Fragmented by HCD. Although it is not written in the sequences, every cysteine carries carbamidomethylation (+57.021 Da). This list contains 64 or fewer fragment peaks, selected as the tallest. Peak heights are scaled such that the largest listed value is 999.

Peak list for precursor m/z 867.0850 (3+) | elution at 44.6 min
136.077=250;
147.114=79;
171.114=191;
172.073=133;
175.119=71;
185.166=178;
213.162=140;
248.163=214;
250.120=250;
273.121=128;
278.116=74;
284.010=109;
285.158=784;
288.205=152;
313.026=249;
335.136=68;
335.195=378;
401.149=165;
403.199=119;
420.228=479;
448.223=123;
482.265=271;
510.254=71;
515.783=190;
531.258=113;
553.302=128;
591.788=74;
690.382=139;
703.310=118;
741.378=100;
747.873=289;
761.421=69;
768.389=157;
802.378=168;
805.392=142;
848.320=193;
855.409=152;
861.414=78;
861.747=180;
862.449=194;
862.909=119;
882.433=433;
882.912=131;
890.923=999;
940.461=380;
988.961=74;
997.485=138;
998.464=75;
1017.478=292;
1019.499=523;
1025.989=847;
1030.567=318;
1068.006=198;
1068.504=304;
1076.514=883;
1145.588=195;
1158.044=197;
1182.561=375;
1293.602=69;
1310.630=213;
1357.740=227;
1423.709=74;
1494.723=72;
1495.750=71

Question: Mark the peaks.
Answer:
890.923 → y16++
1076.514 → y20++
1025.989 → y19++
285.158 → b3+
1019.499 → y9+
420.228 → a4+
882.433 → y8+
940.461 → y17++
335.195 → y3+
1182.561 → y10+
1068.504 → y20-NH3++ isotope
1017.478 → y19-NH3++
747.873 → y13++
482.265 → y4+
136.077 → Imm-Y
250.120 → internal NY-CO
248.163 → y2+
1310.630 → y11+
1068.006 → y20-NH3++
1158.044 → y21++
171.114 → b2+
861.747 → precursor-NH3+++ isotope
802.378 → b8-NH3+
768.389 → y7+
805.392 → y14++
997.485 → y18++
172.073 → internal GN
553.302 → y5+
273.121 → internal TGN
448.223 → b4+
703.310 → b7-NH3+
531.258 → b5-H2O+
147.114 → y1+
861.414 → precursor-NH3+++
278.116 → internal NY
1423.709 → y12+
591.788 → y10++
988.961 → y18-NH3++
510.254 → y9++
1293.602 → y11-NH3+
335.136 → internal GNY

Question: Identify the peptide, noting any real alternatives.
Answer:
- LGNYTGNVGNDALQYHNNTAFSTK (prob. 99%)